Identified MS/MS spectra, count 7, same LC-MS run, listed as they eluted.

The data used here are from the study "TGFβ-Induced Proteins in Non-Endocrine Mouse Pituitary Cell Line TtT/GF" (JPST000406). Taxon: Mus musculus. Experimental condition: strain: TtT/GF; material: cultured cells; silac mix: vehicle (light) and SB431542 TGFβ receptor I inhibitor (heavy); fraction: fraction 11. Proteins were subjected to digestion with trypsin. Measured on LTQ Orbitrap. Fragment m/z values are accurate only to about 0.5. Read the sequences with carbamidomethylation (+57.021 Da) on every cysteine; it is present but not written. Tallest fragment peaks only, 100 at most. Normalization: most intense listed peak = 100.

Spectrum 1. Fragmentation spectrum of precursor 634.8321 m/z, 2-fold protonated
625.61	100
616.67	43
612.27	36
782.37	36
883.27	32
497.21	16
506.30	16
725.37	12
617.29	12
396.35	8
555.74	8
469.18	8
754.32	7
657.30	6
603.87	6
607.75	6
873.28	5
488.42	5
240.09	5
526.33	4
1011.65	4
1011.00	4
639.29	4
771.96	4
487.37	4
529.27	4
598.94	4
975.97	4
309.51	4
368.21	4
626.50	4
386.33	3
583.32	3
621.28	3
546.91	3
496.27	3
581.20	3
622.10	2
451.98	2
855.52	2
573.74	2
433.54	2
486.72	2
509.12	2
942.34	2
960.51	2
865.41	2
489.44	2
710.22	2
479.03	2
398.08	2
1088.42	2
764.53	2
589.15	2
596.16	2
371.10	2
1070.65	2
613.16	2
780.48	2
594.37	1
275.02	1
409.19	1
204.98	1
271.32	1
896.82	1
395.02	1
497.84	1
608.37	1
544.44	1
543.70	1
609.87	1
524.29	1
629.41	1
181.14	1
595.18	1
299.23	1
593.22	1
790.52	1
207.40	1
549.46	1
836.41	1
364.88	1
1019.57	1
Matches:
1. GTVQTGLDTSQR(+6) [99%]
Molecular formula: C44[13C]6H87N17O21
Calculated mass: 1267.6464 Da
Share of listed intensity explained: 65%
Species: Mus musculus
Fragment annotation:
625.61 → precursor-H2O^2
612.27 → y5
782.37 → y7
883.27 → y8
497.21 → y4
506.30 → y9^2
725.37 → y6
396.35 → y3
555.74 → y10^2
469.18 → b5-H2O
754.32 → b8-H2O
657.30 → b7
873.28 → b9
240.09 → b3-H2O
526.33 → b6-H2O
1011.65 → y9
639.29 → b7-H2O
487.37 → b5
368.21 → b4-H2O
386.33 → b4
855.52 → b9-H2O
942.34 → b10-H2O
960.51 → b10
613.16 → y5 M+1

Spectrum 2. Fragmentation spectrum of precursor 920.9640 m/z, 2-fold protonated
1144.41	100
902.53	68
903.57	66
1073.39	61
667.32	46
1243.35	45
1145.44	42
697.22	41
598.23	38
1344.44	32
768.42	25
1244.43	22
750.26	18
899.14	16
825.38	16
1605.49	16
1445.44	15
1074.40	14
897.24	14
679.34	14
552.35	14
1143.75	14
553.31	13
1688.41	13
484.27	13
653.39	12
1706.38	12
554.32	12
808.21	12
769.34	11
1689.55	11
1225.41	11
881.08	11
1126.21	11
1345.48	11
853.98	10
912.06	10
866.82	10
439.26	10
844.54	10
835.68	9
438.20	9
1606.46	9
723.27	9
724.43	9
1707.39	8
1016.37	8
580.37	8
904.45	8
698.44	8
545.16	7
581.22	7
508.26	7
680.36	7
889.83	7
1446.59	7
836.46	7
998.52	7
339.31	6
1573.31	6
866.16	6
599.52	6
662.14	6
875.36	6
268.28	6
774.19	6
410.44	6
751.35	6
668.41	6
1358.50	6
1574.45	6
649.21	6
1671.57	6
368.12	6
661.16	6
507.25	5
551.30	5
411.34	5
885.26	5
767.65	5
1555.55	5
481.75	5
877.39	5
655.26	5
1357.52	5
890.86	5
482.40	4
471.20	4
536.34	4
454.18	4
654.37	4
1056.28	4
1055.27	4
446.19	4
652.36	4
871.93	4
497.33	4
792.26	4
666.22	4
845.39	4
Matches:
1. K(+6)TCTTVAFTQVNSEDK(+6) [99%]
Molecular formula: C64[13C]12H125N21O29S
Calculated mass: 1839.9075 Da
Share of listed intensity explained: 49%
Species: Mus musculus
Fragment annotation:
1144.41 → y10
1073.39 → y9
1243.35 → y11
1145.44 → y10 M+1
697.22 → y6 or b6
598.23 → y5 or b5
1344.44 → y12
768.42 → b7
1244.43 → y11 M+1
750.26 → b7-H2O
825.38 → y7
1605.49 → y14
1445.44 → y13
1074.40 → y9 M+1
897.24 → b8-H2O
484.27 → y4
808.21 → y7-NH3
769.34 → b7 M+1
1225.41 → b11-H2O or y11-H2O
1345.48 → y12 M+1
853.98 → y15^2
912.06 → precursor-H2O^2
1606.46 → y14 M+1
1016.37 → b9
1446.59 → y13 M+1
1671.57 → b15-NH3
368.12 → a3
1555.55 → b14-H2O
1357.52 → b12
1056.28 → y9-NH3
1055.27 → y9-H2O

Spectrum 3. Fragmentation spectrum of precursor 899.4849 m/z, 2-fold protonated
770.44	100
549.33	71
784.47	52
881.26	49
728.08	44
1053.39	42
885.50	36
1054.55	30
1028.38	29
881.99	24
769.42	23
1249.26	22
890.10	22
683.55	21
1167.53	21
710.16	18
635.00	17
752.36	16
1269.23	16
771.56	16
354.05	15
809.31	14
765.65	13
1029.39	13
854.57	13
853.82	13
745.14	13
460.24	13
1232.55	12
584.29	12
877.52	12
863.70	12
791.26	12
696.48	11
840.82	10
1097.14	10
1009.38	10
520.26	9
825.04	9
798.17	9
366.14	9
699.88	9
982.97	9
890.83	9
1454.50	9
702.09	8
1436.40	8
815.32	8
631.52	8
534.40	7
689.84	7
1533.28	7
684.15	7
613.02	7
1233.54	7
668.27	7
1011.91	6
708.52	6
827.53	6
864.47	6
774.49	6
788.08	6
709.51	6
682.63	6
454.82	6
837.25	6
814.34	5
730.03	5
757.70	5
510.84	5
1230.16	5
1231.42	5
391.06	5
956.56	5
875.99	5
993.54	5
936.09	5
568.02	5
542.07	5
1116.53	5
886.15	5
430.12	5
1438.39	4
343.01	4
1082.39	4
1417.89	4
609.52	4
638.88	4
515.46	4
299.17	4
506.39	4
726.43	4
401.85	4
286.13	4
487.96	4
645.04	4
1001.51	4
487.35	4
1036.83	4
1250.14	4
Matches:
1. VMLGETNPADSK(+6)PGTIR(+6) [99%]
Molecular formula: C63[13C]12H128N22O26S
Calculated mass: 1796.9493 Da
Share of listed intensity explained: 48%
Fragment annotation:
770.44 → y7
549.33 → y5
784.47 → y15^2
728.08 → y14^2
1053.39 → y10
885.50 → y8
1054.55 → y10 M+1
1028.38 → b10
683.55 → y6
1167.53 → y11
635.00 → y12^2
752.36 → y7-H2O
771.56 → y7 M+1
809.31 → b16^2
1029.39 → b10 M+1
745.14 → b7
1232.55 → b12-NH3
584.29 → y11^2
1454.50 → y14
1233.54 → b12-NH3 M+1
814.34 → a8
1231.42 → b12-H2O
956.56 → y9

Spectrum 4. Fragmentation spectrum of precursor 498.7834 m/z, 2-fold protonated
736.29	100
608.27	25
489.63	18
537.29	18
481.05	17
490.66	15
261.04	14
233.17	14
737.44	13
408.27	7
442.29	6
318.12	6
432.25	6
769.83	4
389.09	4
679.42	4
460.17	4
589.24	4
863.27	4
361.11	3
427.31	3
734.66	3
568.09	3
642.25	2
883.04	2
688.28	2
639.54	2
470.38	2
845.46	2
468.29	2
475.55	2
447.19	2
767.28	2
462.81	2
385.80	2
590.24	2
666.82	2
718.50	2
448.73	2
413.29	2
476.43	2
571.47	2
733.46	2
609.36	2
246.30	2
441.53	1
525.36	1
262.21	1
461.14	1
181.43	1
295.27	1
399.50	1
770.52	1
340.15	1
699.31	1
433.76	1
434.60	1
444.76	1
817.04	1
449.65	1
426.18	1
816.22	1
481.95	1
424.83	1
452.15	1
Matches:
1. LFGAAEVQR(+6) [99%]
Molecular formula: C38[13C]6H71N13O13
Calculated mass: 995.5496 Da
Share of listed intensity explained: 68%
Species: Mus musculus
Fragment annotation:
736.29 → y7
608.27 → y5
489.63 → precursor-H2O^2
537.29 → y4
261.04 → b2
233.17 → a2
737.44 → y7 M+1
408.27 → y3
318.12 → b3
432.25 → a5
389.09 → b4
679.42 → y6
460.17 → b5
589.24 → b6
361.11 → a4
688.28 → b7
609.36 → y5 M+1
461.14 → b5 M+1

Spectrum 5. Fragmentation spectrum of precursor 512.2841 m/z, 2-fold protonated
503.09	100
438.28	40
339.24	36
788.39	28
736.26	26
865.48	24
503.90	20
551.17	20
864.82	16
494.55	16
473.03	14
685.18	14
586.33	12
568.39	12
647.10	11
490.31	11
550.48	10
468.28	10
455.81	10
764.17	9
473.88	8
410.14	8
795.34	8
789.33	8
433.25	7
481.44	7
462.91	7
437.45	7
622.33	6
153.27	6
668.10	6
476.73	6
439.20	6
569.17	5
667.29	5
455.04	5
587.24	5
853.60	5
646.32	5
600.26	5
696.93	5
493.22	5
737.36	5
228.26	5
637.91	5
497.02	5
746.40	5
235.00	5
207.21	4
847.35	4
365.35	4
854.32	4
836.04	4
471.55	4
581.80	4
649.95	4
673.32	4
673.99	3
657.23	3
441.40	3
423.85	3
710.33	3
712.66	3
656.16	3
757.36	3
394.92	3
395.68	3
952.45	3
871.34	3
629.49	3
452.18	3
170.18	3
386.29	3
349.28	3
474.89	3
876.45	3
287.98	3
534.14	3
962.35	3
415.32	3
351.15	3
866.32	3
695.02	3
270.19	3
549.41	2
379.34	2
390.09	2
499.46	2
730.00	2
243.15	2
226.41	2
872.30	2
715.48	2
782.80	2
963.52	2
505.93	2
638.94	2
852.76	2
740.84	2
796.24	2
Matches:
1. ASENAIVWK(+6) [99%]
Molecular formula: C40[13C]6H72N12O14
Calculated mass: 1022.5492 Da
Share of listed intensity explained: 44%
Species: Mus musculus
Fragment annotation:
503.09 → precursor-H2O^2
438.28 → y3
339.24 → y2
736.26 → y6
865.48 → y7
551.17 → y4
473.03 → b5
685.18 → b7
586.33 → b6
622.33 → y5
439.20 → y3 M+1
667.29 → b7-H2O
587.24 → b6 M+1
737.36 → y6 M+1
854.32 → b8-NH3
952.45 → y8
871.34 → b8
287.98 → b3
866.32 → y7 M+1

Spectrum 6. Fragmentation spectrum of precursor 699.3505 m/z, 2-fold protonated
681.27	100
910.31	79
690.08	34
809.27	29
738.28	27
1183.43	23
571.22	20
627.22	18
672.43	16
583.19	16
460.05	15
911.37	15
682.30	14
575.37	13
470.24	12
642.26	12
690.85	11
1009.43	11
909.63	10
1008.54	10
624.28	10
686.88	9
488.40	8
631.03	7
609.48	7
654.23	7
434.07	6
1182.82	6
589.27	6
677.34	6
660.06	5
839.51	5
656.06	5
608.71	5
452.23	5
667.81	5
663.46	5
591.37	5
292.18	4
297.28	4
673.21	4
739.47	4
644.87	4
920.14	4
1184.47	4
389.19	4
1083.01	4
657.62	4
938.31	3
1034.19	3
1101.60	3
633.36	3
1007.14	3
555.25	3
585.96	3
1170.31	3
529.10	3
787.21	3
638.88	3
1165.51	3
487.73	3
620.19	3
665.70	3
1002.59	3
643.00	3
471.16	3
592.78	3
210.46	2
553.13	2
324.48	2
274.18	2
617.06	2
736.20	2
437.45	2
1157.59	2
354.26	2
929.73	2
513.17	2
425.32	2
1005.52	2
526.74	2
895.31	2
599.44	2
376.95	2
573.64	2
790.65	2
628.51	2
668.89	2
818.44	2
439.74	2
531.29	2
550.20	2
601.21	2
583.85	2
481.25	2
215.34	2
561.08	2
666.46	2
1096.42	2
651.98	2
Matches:
1. LTSSVTAYDYSGK(+6) [99%]
Molecular formula: C55[13C]6H94N14O23
Calculated mass: 1396.6818 Da
Share of listed intensity explained: 44%
Species: Mus musculus
Fragment annotation:
910.31 → y8
690.08 → precursor-H2O^2
809.27 → y7
738.28 → y6
1183.43 → y11
571.22 → b6-H2O
583.19 → y11-H2O^2
460.05 → y4
911.37 → y8 M+1
575.37 → y5
470.24 → b5-H2O
642.26 → b7-H2O
1009.43 → y9
589.27 → b6
739.47 → y6 M+1
1184.47 → y11 M+1
389.19 → b4
938.31 → b9
1165.51 → y11-H2O
471.16 → b5-H2O M+1
274.18 → a3
1096.42 → y10

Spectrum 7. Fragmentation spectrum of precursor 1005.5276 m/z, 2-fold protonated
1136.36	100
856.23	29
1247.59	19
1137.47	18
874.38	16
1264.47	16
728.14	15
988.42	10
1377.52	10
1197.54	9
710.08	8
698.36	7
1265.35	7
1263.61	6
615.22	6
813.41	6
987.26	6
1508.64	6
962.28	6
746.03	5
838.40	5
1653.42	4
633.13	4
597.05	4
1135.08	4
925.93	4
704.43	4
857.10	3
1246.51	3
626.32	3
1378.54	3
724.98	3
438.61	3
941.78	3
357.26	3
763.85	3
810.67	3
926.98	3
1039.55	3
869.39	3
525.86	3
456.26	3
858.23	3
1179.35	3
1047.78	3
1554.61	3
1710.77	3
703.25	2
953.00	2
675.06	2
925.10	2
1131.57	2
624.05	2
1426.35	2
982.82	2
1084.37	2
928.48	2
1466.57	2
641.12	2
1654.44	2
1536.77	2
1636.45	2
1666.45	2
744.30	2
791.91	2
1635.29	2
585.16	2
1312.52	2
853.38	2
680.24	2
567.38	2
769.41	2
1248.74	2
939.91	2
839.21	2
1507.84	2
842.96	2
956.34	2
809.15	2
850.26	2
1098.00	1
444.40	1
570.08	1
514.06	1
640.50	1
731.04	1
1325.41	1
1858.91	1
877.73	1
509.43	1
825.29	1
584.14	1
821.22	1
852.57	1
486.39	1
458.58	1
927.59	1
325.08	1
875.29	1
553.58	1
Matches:
1. AGGSASAMLQPLLDNQVGFK(+6) [99%]
Molecular formula: C81[13C]6H142N24O28S
Calculated mass: 2009.0347 Da
Share of listed intensity explained: 63%
Species: Mus musculus
Fragment annotation:
1136.36 → y10
856.23 → b10-H2O
1247.59 → y11-NH3
1137.47 → y10 M+1
874.38 → b10
1264.47 → y11
728.14 → b9-H2O
1377.52 → y12
1197.54 → b13
698.36 → y6
1265.35 → y11 M+1
615.22 → b8-H2O
813.41 → y7
1508.64 → y13
633.13 → b8
1246.51 → y11-H2O
1378.54 → y12 M+1
357.26 → y3
1039.55 → y9
869.39 → y16^2
456.26 → y4
1179.35 → b13-H2O
1554.61 → b16
1710.77 → b18
1426.35 → b15
1084.37 → b12
1536.77 → b16-H2O
1248.74 → y11-NH3 M+1
875.29 → b10 M+1